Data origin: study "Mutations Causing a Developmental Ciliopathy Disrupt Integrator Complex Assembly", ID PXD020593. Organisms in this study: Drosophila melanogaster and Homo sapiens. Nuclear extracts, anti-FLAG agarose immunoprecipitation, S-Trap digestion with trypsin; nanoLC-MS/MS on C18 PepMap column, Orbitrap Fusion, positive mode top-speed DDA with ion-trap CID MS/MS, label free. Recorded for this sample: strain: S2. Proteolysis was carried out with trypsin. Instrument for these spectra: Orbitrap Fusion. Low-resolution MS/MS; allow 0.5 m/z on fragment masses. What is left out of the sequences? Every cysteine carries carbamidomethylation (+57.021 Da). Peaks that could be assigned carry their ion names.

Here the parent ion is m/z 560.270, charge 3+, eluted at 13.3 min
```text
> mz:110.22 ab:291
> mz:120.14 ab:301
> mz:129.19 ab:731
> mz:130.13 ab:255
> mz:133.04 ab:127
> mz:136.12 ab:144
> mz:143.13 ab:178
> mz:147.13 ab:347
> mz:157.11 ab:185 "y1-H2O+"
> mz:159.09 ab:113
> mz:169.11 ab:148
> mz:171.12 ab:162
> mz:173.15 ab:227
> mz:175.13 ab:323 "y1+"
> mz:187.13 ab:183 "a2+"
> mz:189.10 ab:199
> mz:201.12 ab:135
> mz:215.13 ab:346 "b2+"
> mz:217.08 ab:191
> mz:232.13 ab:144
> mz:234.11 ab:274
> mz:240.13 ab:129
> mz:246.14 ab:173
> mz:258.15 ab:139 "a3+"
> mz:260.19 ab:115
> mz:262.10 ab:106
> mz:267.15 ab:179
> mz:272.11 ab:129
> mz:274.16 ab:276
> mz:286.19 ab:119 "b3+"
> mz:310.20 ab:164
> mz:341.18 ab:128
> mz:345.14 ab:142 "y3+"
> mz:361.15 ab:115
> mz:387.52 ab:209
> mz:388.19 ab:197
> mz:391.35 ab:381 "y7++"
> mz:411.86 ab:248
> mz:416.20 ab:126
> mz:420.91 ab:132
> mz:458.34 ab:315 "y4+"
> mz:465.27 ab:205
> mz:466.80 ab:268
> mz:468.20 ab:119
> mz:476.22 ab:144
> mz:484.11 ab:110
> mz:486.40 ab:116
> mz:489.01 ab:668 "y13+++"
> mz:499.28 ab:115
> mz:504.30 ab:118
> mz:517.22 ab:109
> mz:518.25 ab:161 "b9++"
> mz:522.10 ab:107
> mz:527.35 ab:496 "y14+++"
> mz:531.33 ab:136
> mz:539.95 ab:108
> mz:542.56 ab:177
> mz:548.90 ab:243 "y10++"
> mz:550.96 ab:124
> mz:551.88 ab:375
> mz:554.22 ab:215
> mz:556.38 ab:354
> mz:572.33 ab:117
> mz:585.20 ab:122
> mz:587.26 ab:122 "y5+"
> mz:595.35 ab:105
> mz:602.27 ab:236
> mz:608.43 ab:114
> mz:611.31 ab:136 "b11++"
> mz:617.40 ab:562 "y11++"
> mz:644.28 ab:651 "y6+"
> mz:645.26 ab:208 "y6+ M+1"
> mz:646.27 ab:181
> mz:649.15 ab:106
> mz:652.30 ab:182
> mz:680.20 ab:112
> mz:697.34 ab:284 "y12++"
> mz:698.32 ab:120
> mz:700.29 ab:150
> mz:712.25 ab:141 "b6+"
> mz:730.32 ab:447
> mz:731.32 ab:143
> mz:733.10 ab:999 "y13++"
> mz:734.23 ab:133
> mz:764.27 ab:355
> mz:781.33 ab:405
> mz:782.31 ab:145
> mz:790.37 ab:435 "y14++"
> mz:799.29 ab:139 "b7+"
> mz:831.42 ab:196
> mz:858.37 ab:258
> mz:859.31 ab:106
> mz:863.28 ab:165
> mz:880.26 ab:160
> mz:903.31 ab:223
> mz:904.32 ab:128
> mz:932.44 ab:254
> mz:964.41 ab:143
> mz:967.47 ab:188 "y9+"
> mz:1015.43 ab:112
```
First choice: VDACHESVHGEIGLR
Confidence in the match: 99%
Chemical formula: C69H111N23O24S
Explained intensity: 35%
Bonds covered: 13 of 14
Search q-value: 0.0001
Species: Drosophila melanogaster
Measured neutral mass: 1677.788 Da